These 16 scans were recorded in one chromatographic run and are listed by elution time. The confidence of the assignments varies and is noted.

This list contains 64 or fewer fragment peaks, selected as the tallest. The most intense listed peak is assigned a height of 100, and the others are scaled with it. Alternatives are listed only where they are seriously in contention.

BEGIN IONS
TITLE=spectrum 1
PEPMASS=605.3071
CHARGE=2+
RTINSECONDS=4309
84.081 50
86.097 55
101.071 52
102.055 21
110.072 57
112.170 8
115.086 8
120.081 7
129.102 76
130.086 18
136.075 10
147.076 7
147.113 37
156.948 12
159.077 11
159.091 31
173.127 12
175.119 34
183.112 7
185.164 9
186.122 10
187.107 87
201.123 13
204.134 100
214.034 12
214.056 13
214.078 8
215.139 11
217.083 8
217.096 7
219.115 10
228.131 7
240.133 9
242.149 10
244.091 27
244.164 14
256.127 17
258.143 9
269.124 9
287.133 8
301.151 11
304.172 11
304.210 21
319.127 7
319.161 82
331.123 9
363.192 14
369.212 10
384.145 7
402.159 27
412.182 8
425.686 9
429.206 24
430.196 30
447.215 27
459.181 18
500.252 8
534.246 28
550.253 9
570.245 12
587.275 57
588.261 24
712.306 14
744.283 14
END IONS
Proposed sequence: not identified

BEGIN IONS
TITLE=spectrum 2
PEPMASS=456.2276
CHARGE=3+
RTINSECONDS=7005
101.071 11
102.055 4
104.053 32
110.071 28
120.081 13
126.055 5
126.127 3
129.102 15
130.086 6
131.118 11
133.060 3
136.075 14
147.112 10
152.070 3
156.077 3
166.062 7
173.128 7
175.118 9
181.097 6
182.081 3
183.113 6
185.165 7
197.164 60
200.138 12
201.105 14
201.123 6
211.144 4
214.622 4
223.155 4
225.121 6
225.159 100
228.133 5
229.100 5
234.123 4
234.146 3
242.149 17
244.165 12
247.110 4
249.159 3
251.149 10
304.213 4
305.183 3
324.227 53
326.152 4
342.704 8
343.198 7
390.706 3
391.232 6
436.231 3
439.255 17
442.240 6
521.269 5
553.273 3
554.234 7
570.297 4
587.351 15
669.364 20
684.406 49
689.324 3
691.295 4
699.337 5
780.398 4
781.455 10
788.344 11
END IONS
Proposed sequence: LHSLQPHAC[Carboxymethyl]FR
Match probability: 90%
Not ruled out: -
Mods: carboxymethylation on C9
Ion assignments: 175.118 is y1, 554.234 is y4, 691.295 is y5, 788.344 is y6, 251.149 is b2, 223.155 is a2, 101.071 is immonium Q, 110.071 is immonium H, 120.081 is immonium F

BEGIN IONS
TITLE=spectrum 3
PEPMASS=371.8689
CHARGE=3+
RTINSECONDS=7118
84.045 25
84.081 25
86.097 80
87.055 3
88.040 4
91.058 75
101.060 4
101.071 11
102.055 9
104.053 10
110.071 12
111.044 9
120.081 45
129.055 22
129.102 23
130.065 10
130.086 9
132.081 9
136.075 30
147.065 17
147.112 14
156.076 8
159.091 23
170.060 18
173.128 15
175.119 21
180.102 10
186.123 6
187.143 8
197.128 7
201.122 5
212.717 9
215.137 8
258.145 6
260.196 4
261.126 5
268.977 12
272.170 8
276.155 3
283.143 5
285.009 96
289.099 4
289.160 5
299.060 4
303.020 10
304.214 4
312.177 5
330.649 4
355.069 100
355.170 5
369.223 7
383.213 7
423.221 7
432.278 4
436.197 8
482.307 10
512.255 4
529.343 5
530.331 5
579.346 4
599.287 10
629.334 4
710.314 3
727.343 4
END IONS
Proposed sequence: KTYGQLFEK
Match probability: 85%
Not ruled out: something else (15%)
Mods: none
Protein match: NADH dehydrogenase [ubiquinone] 1 subunit C2 (NDUFC2, F7FET4)
Taxon: Callithrix jacchus
Ion assignments: 147.112 is y1, 276.155 is y2, 423.221 is y3, 129.102 is y1-H2O, 130.086 is y1-NH3, 258.145 is y2-H2O, 84.045 is immonium E-H2O, 84.081 is immonium K-NH3, 86.097 is immonium L/I, 101.071 is immonium Q, 102.055 is immonium E, 120.081 is immonium F, 136.075 is immonium Y

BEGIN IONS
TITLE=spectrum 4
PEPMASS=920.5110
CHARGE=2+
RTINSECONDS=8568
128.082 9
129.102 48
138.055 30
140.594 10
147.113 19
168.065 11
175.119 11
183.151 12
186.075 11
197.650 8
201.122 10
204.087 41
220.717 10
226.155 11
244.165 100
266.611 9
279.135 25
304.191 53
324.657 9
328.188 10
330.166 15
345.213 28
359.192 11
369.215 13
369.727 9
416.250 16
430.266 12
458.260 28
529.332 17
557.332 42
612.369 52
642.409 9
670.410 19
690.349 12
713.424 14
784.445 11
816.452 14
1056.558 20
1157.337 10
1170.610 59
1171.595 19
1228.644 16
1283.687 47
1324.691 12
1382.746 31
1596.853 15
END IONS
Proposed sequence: KTEVVINSQQTPVATPK
Match probability: 99%
Not ruled out: -
Mods: none
Protein match: Paralemmin-1 (PALM, U3B7V4)
Taxon: Callithrix jacchus
Ion assignments: 147.113 is y1, 244.165 is y2, 345.213 is y3, 416.250 is y4, 612.369 is y6, 713.424 is y7, 1056.558 is y10, 1170.610 is y11, 1283.687 is y12, 1382.746 is y13, 359.192 is b3, 458.260 is b4, 557.332 is b5, 670.410 is b6, 784.445 is b7, 1228.644 is b11, 1596.853 is b15, 129.102 is y1-H2O, 226.155 is y2-H2O, 328.188 is y3-NH3, 430.266 is a4, 529.332 is a5, 330.166 is internal TEV

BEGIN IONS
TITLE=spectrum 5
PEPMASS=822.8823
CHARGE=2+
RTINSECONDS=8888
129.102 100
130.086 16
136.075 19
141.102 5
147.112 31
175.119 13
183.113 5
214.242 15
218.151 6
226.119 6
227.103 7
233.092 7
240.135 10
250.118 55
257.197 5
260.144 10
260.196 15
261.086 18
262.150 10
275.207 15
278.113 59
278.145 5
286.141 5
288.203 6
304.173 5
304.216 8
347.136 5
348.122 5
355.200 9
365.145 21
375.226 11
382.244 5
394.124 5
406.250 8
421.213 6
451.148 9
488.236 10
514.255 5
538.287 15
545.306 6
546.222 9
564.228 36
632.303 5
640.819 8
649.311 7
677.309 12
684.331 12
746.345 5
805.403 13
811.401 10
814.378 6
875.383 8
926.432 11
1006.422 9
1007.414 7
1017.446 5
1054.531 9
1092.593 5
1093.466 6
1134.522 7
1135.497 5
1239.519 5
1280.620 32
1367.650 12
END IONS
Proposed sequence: NYSPEKDFEEMKK
Match probability: 99%
Not ruled out: -
Mods: none
Ion assignments: 147.112 is y1, 275.207 is y2, 406.250 is y3, 811.401 is y6, 926.432 is y7, 1054.531 is y8, 1280.620 is y10, 640.819 is y10²⁺, 1367.650 is y11, 684.331 is y11²⁺, 278.113 is b2, 365.145 is b3, 1239.519 is b10, 129.102 is y1-H2O, 130.086 is y1-NH3, 257.197 is y2-H2O, 632.303 is y10-NH3²⁺, 261.086 is b2-NH3, 347.136 is b3-H2O, 348.122 is b3-NH3, 1093.466 is b9-NH3, 250.118 is a2, 814.378 is parent-NH3²⁺, 227.103 is internal PE, 260.144 is internal MK, 355.200 is internal PEK, 136.075 is immonium Y

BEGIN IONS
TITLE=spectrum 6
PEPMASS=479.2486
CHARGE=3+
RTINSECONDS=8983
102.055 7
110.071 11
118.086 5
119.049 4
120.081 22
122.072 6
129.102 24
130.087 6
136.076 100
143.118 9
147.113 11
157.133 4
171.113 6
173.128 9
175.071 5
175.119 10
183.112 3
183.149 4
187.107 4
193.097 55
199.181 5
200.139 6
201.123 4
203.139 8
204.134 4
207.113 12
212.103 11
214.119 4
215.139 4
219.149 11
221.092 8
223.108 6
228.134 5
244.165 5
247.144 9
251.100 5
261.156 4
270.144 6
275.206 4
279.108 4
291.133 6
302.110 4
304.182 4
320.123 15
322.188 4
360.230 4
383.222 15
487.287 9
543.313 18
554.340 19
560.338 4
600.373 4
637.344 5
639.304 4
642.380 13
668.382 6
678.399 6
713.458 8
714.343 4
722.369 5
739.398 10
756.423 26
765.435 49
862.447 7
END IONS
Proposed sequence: GYYSSLPNPRPGK
Match probability: 99%
Not ruled out: -
Mods: none
Protein match: Semaphorin-7A (SEMA7A, U3NLN1)
Taxon: Callithrix jacchus
Ion assignments: 147.113 is y1, 204.134 is y2, 554.340 is y5, 668.382 is y6, 765.435 is y7, 383.222 is y7²⁺, 221.092 is b2, 129.102 is y1-H2O, 130.087 is y1-NH3, 187.107 is y2-NH3, 193.097 is a2, 173.128 is internal SL-CO, 175.071 is internal SS, 183.112 is internal SL-H2O, 201.123 is internal SL, 212.103 is internal PN, 136.076 is immonium Y

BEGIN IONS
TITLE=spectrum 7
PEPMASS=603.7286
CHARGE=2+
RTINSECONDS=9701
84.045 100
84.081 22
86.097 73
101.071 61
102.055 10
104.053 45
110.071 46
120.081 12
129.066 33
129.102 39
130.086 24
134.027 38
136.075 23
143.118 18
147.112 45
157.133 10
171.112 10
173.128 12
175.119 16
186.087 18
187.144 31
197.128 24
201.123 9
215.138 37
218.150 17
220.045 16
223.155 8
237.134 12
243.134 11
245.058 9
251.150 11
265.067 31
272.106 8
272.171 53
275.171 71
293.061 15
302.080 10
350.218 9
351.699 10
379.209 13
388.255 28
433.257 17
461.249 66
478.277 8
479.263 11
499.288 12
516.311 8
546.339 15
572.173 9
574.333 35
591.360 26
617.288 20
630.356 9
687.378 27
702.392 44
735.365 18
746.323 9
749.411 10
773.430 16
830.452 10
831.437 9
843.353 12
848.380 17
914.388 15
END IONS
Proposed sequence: MC[Carboxymethyl]ASSC[Carboxymethyl]DFVK
Match probability: 90%
Not ruled out: -
Mods: carboxymethylation on C2 and carboxymethylation on C6
Ion assignments: 147.112 is y1, 843.353 is y7, 914.388 is y8, 293.061 is b2, 129.102 is y1-H2O, 130.086 is y1-NH3, 265.067 is a2, 84.081 is immonium K-NH3, 104.053 is immonium M, 120.081 is immonium F

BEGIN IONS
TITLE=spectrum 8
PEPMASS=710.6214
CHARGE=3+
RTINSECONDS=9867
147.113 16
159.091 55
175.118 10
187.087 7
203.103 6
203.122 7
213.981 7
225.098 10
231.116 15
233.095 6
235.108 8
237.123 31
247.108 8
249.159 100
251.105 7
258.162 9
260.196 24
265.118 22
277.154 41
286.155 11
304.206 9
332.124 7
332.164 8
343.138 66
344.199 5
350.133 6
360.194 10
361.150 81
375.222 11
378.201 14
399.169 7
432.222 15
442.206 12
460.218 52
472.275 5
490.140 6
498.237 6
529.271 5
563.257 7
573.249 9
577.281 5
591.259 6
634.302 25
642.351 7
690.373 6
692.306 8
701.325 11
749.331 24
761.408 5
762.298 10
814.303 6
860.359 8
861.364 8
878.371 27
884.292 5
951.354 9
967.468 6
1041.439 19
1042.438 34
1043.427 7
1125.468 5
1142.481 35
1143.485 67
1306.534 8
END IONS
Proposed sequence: EGYAWAEDKEHC[Carboxymethyl]EEYGR
Match probability: 90%
Not ruled out: -
Mods: carboxymethylation on C12
Ion assignments: 175.118 is y1, 814.303 is y6, 951.354 is y7, 762.298 is y12²⁺, 350.133 is b3, 332.124 is b3-H2O, 159.091 is immonium W

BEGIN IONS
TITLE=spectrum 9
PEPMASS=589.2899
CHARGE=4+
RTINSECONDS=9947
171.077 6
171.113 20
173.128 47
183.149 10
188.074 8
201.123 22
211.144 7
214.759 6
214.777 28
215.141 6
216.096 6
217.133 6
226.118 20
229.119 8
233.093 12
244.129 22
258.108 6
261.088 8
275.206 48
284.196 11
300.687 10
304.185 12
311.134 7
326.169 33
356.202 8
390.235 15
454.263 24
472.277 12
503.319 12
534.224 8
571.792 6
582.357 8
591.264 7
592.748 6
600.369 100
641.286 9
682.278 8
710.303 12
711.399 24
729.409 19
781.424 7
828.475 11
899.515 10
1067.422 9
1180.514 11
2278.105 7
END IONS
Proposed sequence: MEFHHQQELTSSAVEPLDKK
Match probability: 99%
Not ruled out: -
Mods: none
Protein match: Microtubule-associated protein (MAP2, A0A2R8P7U8)
Taxon: Callithrix jacchus
Ion assignments: 275.206 is y2, 390.235 is y3, 503.319 is y4, 600.369 is y5, 300.687 is y5²⁺, 729.409 is y6, 828.475 is y7, 899.515 is y8, 261.088 is b2, 682.278 is b5, 1067.422 is b8, 534.224 is b8²⁺, 1180.514 is b9, 641.286 is b10²⁺, 582.357 is y5-H2O, 711.399 is y6-H2O, 356.202 is y6-H2O²⁺, 233.093 is a2, 171.113 is internal AV, 183.149 is internal PL-CO, 201.123 is internal VE-CO, 211.144 is internal PL, 229.119 is internal VE, 244.129 is internal DK, 258.108 is internal QE, 326.169 is internal VEP, 454.263 is internal PLDK

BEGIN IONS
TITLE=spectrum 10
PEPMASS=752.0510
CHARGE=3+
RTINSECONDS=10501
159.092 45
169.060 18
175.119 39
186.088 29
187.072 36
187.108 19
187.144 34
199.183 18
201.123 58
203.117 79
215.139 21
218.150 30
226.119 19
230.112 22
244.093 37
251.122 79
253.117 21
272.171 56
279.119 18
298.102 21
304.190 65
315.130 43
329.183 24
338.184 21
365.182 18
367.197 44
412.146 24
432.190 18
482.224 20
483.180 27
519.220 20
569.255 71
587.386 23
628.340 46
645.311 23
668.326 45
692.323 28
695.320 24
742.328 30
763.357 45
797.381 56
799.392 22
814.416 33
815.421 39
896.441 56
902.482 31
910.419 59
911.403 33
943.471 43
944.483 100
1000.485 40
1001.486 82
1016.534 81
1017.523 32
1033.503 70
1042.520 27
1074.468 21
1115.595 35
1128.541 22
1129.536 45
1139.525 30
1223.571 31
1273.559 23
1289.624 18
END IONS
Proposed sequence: KTC[Carboxymethyl]TTVAFTQVNAEDKGALAK
Match probability: 90%
Not ruled out: -
Mods: carboxymethylation on C3
Ion assignments: 218.150 is y2, 587.386 is y6, 902.482 is y9, 1016.534 is y10, 1115.595 is y11, 692.323 is b6, 763.357 is b7, 910.419 is b8, 1139.525 is b10, 201.123 is y2-NH3, 814.416 is y8-NH3, 668.326 is b12-NH3²⁺

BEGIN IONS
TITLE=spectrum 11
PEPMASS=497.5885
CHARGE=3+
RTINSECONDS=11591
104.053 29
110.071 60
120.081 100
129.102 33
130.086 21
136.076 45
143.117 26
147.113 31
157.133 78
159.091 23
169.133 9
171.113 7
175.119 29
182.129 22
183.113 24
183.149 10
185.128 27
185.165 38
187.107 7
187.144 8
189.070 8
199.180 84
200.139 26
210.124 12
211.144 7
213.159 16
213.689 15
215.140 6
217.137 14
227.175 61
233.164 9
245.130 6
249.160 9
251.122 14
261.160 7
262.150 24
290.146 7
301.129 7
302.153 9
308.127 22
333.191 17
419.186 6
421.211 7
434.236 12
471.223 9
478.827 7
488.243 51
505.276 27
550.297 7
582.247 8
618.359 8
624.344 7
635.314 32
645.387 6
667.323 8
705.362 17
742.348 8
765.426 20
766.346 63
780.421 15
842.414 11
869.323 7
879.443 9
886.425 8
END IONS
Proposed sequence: ALMGLYHGQVLC[Carboxymethyl]K
Match probability: 99%
Not ruled out: -
Mods: carboxymethylation on C12
Protein match: Trifunctional enzyme subunit alpha, mitochondrial (HADHA, F7HUX7)
Taxon: Callithrix jacchus
Ion assignments: 147.113 is y1, 308.127 is y2, 421.211 is y3, 705.362 is y6, 842.414 is y7, 185.128 is b2, 129.102 is y1-H2O, 130.086 is y1-NH3, 157.133 is a2, 302.153 is internal LMG, 104.053 is immonium M, 110.071 is immonium H, 136.076 is immonium Y

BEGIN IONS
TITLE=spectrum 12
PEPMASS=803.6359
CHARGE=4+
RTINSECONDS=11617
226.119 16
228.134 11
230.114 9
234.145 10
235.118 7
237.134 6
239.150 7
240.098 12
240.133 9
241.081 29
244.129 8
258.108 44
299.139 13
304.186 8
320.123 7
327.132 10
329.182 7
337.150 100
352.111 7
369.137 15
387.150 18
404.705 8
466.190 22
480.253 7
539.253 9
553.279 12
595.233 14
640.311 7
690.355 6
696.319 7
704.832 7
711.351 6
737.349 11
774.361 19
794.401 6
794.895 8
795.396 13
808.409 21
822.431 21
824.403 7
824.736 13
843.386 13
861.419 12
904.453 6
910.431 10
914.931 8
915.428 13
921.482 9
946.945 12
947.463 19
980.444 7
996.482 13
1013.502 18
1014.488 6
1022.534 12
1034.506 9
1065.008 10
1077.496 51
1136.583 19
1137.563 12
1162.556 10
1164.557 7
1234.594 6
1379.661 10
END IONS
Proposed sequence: EPQEEQSAAIHVSETLEQKPHFESSM[Oxidation]VK
Match probability: 90%
Not ruled out: -
Mods: oxidation on M26
Protein match: Band 4.1-like protein 3 (EPB41L3, U3FRC1)
Taxon: Callithrix jacchus
Ion assignments: 696.319 is y6, 843.386 is y7, 980.444 is y8, 1077.496 is y9, 539.253 is y9²⁺, 946.945 is y16²⁺, 996.482 is y17²⁺, 1065.008 is y18²⁺, 795.396 is y21³⁺, 824.403 is y22³⁺, 1013.502 is y9-CH4SO, 337.150 is b3-H2O, 466.190 is b4-H2O, 595.233 is b5-H2O, 230.114 is internal SAA, 369.137 is internal QEE-H2O, 387.150 is internal QEE, 824.736 is y22³⁺ 13C

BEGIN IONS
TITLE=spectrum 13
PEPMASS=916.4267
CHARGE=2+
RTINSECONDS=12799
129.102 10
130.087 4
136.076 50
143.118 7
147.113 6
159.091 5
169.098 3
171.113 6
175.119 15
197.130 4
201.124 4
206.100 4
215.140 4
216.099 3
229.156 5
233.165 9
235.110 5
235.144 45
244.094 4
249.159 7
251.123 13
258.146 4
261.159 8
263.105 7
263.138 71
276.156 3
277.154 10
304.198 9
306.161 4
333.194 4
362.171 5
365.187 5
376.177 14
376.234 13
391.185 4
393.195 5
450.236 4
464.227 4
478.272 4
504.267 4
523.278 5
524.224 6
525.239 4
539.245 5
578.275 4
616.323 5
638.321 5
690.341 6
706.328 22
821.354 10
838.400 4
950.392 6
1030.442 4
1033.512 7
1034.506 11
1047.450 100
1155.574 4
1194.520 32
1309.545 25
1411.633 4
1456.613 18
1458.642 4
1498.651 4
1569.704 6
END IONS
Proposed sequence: VYLFDFPEDQNASMR
Match probability: 90%
Not ruled out: -
Mods: none
Protein match: Semaphorin-7A (SEMA7A, U3NLN1)
Taxon: Callithrix jacchus
Ion assignments: 175.119 is y1, 306.161 is y2, 393.195 is y3, 464.227 is y4, 578.275 is y5, 706.328 is y6, 821.354 is y7, 950.392 is y8, 1047.450 is y9, 524.224 is y9²⁺, 1194.520 is y10, 1309.545 is y11, 1456.613 is y12, 1569.704 is y13, 263.138 is b2, 638.321 is b5, 235.144 is a2, 216.099 is internal DQ-CO, 233.165 is internal LF-CO, 244.094 is internal DQ, 249.159 is internal YL-CO, 261.159 is internal LF, 277.154 is internal YL, 539.245 is internal YLFD, 136.076 is immonium Y

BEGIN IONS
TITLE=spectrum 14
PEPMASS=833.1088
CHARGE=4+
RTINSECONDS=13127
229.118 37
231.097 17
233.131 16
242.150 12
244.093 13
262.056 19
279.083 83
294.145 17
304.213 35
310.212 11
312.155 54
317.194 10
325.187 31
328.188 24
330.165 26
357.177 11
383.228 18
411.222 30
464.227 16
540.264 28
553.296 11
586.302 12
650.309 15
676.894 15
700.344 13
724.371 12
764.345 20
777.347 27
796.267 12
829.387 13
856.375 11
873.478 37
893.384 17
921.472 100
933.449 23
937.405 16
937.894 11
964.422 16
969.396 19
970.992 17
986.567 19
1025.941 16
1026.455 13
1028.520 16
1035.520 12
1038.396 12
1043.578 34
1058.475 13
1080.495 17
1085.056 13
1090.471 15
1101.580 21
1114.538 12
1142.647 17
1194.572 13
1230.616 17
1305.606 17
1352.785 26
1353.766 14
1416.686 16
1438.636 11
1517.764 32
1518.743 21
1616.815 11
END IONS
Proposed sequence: MM[Oxidation]LDQC[Carboxymethyl]LELQLFHRDC[Carboxymethyl]EQAENWM[Oxidation]AAR
Match probability: 75%
Not ruled out: M[Oxidation]MLDQC[Carboxymethyl]LELQLFHRDC[Carboxymethyl]EQAENWM[Oxidation]AAR (15%)
Protein match: Spectrin alpha chain, non-erythrocytic 1 (SPTAN1, F7AZ46)
Taxon: Callithrix jacchus
Ion assignments under the best match: 317.194 is y3, 464.227 is y4, 650.309 is y5, 764.345 is y6, 893.384 is y7, 964.422 is y8, 969.396 is y15²⁺, 1025.941 is y16²⁺, 279.083 is b2, 796.267 is b6, 1038.396 is b8, 829.387 is y7-CH4SO, 937.405 is y15-CH4SO²⁺

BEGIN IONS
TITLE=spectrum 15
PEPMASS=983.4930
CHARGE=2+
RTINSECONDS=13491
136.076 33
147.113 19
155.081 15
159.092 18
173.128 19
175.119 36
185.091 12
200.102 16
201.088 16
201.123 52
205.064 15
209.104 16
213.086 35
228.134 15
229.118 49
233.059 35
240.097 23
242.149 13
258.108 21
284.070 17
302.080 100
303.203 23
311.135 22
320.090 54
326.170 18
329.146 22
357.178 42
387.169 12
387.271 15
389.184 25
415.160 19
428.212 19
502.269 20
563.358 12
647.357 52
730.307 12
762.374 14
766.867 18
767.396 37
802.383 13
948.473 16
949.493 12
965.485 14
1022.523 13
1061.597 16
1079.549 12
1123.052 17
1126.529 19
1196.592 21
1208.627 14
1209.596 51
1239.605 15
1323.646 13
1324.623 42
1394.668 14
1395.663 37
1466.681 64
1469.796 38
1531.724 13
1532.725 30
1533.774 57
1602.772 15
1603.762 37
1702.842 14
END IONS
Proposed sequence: C[Carboxymethyl]ASIPDIM[Oxidation]EQLQFIGVK
Match probability: 90%
Not ruled out: -
Mods: carboxymethylation on C1 and oxidation on M8
Protein match: DBH-like monooxygenase protein 1 (MOXD1, B0KWA2)
Taxon: Callithrix jacchus
Ion assignments: 147.113 is y1, 303.203 is y3, 563.358 is y5, 1061.597 is y9, 1208.627 is y10, 1533.774 is y13, 767.396 is y13²⁺, 233.059 is b2, 320.090 is b3, 1469.796 is y13-CH4SO, 302.080 is b3-H2O, 415.160 is b4-H2O, 205.064 is a2, 326.170 is internal IPD, 730.307 is internal PDIM[Oxidation]EQ
Likely interfering peptide: VEQAEFSDLNLVAHANGGFSVDMEVLR, charge 3, m/z 983.15; its peaks: 175.119 is y1, 229.118 is b2, 357.178 is b3, 387.271 is y3, 428.212 is b4, 647.357 is y5, 762.374 is y6, 1209.596 is y11, 1394.668 is y13, 1531.724 is y14, 1602.772 is y15

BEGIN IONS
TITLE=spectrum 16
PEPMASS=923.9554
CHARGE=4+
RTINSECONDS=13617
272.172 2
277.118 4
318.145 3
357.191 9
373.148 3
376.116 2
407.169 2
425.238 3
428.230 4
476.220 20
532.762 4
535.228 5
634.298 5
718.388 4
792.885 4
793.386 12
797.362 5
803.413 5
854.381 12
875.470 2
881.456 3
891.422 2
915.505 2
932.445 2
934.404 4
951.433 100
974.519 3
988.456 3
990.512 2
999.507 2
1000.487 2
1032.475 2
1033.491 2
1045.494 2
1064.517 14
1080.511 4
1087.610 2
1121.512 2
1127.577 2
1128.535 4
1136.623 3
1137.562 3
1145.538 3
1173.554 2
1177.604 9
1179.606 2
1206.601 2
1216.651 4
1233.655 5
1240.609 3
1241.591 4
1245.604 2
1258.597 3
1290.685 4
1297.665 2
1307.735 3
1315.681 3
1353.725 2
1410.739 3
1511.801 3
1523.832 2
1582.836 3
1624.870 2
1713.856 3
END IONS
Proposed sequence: GLWADC[Carboxymethyl]VMATGLYHC[Carboxymethyl]KPLVDILILPGYVQAC[Carboxymethyl]R
Match probability: 90%
Not ruled out: -
Mods: carboxymethylation on C6, carboxymethylation on C15 and carboxymethylation on C31
Ion assignments: 407.169 is y3, 535.228 is y4, 634.298 is y5, 797.362 is y6, 854.381 is y7, 951.433 is y8, 476.220 is y8²⁺, 1064.517 is y9, 532.762 is y9²⁺, 1177.604 is y10, 1290.685 is y11, 1127.577 is y19²⁺, 357.191 is b3, 428.230 is b4, 1258.597 is b22²⁺, 1173.554 is b31³⁺, 934.404 is y8-NH3, 318.145 is internal PGY, 373.148 is internal WAD, 376.116 is internal DC[Carboxymethyl]V, 425.238 is internal PLVD

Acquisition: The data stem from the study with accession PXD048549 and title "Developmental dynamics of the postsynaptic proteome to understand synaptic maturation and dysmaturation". The study covers Callithrix jacchus and Mus musculus. The study tracks how the protein composition of the postsynaptic density changes during brain development in mice (2 to 12 weeks) and common marmosets (0 to 24 months) using label-free proteomics of purified postsynaptic density fractions. This dataset holds a single marmoset brain run, so it supports no within-dataset comparison. Experimental condition: health: normal; time: adult; extract: postsynaptic density fraction. Protein cleavage by trypsin. Setup: Q Exactive HF-X, HCD.